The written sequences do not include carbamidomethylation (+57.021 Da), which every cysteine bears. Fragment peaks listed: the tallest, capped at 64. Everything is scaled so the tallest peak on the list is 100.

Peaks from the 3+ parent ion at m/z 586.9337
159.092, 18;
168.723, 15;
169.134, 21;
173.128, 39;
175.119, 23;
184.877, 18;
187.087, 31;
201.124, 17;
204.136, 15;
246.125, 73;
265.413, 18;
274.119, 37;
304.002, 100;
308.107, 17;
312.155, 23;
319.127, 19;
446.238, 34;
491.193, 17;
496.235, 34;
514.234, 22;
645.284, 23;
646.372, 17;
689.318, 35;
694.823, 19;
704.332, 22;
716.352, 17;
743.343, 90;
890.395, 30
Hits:
#1 SWPVDFHWEEPSSR: 0.99
Precursor mass error: -0.3 ppm
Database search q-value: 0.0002
Protein: Phosphatidylserine lipase ABHD16A (ABHD16A, Q1JPD2)
Protein positions: 155-168
Organism: Bos taurus
Observed mass: 1757.779 Da
Residues the ladder does not order: S1-W2, D5-F6, W8-E10, P11-S13
Peak annotations: 159.092 (imm(W)) | 175.119 (y1) | 246.125 (a2) | 274.119 (b2) | 312.155 (int(PVD)) | 446.238 (y4) | 514.234 (y8^2) | 645.284 (y10^2) | 694.823 (y11^2) | 743.343 (y12^2) | 890.395 (y7)

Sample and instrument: The sample was obtained from Bos taurus. Experimental condition: material: hypothalamic arcuate nucleus. The proteins were cleaved with trypsin. Run on Q Exactive HF, fragmented with HCD.